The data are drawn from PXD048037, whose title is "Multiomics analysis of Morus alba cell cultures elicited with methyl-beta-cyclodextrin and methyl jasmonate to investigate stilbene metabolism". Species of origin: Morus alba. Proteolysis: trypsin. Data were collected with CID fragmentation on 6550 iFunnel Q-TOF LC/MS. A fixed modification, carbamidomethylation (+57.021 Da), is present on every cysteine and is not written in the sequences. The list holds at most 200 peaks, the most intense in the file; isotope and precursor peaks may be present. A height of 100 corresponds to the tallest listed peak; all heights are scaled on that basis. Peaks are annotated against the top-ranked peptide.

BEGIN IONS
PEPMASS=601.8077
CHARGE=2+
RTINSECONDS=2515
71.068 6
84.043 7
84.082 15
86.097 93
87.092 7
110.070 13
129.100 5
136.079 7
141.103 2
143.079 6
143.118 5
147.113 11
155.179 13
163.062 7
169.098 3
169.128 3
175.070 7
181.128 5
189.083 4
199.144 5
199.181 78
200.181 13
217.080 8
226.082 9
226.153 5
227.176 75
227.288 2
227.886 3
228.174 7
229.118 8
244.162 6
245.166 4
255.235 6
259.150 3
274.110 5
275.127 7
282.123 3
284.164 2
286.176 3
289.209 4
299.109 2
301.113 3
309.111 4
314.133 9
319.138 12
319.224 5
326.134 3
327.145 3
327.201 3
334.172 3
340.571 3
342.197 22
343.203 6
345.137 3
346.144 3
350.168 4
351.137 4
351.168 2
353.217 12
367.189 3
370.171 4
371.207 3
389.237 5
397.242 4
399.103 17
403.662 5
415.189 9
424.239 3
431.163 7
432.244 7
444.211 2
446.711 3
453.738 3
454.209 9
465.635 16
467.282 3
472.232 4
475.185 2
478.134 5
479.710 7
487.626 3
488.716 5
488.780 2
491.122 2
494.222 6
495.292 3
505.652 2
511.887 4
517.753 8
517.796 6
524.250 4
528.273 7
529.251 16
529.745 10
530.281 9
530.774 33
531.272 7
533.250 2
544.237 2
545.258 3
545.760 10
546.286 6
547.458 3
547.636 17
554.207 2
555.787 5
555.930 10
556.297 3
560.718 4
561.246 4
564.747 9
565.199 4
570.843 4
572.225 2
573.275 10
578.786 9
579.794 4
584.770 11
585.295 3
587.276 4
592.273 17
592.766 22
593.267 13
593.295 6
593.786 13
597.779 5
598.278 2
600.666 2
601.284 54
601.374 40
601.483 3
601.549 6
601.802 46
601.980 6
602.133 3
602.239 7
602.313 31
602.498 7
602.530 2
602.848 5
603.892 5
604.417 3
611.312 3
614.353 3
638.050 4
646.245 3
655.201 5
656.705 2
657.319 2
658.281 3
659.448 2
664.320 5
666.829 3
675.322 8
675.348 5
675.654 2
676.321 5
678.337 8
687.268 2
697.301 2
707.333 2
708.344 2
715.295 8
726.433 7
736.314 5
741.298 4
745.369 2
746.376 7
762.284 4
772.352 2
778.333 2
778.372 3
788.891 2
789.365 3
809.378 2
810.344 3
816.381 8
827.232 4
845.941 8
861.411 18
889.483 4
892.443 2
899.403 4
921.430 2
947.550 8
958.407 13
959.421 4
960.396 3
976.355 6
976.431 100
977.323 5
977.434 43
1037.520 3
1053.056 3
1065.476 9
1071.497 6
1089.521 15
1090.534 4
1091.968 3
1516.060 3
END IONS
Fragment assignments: y1 +K at 147.11 | y2 +P at 244.16 | y4 +TS at 432.24 | y5 +N at 546.29 | y6 +E at 675.32 | y7 +W at 861.41 | y8 +D at 976.43 | y8^2+ at 488.72 | y9 +I at 1089.52 | y9^2+ at 545.26 | b2 +II at 227.18 | b3 +D at 342.20 | b4 +W at 528.27 | b5 +E at 657.32 | y1-H2O at 129.10 | y2-H2O at 226.15 | y5-NH3 at 529.25 | y8-H2O at 958.41 | y8-H2O^2+ at 479.71 | y9-H2O at 1071.50 | a2 at 199.18 | prec-NH3^2+ at 593.30 | prec^2+ at 601.80 | int ID at 229.12 | int ENT at 345.14 | int IDWE at 544.24 | E-H2O immonium at 84.04 | K-NH3 immonium at 84.08 | L/I immonium at 86.10 | b3 iso1 at 343.20 | y6 iso1 at 676.32 | y8 iso1 at 977.43 | y9 iso1 at 1090.53
Interpretation: IIDWENTSPK
Confidence in the match: 0.99
Modified residues: none; Molecular formula: C54H83N13O18; Share of listed intensity explained: 39%; Protein: Aconitate hydratase (L484_026617, W9T0N0); Observed mass: 1201.601 Da; Order not shown by the fragments: T7-S8